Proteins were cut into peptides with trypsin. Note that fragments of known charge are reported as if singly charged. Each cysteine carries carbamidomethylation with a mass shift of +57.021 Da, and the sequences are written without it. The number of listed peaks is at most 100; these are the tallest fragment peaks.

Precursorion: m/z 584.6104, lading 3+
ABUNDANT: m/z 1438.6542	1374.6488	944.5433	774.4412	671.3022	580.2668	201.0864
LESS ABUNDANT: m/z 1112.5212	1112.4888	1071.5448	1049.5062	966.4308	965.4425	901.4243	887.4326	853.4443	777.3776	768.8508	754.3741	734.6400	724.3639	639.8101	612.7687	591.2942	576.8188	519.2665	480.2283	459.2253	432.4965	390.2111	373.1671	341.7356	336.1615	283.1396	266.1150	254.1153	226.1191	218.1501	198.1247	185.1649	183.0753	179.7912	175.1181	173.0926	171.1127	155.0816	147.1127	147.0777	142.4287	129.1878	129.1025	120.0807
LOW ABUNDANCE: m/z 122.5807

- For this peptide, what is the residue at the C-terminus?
  Residue: arginine (R).

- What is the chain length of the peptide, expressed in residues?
  The peptide is 15 residues long.

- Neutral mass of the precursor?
  1750.809 Da. Working: subtract the proton mass 1.00728 from the m/z, then multiply by 3.

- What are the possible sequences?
  EALPTQFGSHM(ox)FQSR
Match confidence: confident
Close rivals: none close

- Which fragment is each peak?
  120.08	immonium F
173.09	a_2
175.12	y_1
183.08	b_2-H2O
201.09	b_2
390.21	y_3
519.27	y_4-H2O
671.30	y_11 2+
901.42	y_8-CH4SO
1112.49	y_9
1374.65	y_12-CH4SO
1438.65	y_12